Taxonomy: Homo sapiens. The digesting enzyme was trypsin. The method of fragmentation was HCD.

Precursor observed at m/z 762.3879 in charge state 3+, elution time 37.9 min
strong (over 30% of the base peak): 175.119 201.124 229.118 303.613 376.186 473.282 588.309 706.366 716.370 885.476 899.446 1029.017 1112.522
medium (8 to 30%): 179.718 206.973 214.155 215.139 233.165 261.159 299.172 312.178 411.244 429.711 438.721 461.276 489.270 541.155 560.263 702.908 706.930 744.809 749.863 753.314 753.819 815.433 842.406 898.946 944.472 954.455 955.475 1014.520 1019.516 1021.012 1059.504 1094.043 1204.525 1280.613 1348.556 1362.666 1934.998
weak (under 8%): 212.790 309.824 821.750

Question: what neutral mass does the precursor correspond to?
2284.142 Da, which is the difference m/z − 1.00728 multiplied by 3.

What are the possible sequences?
VEFLLNAHSSKDEVQN[+0.9840]AVQR
Probability correct: 0.95

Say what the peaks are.
y1 at 175.119, a2 at 201.124, b2 at 229.118, int(FL-CO) at 233.165, int(FL) at 261.159, int(LNA) at 299.172, b3 at 376.186, a4 at 461.276, y4 at 473.282, b4 at 489.270, y5 at 588.309, y6 at 716.370, y13++ at 749.863, y7 at 815.433, y15++ at 842.406, y16++ at 898.946, y8 at 944.472, y17++ at 955.475, y18++ at 1029.017, y9 at 1059.504

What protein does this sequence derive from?
Collagen alpha-3(VI) chain (COL6A3, P12111), residues 1282 to 1301.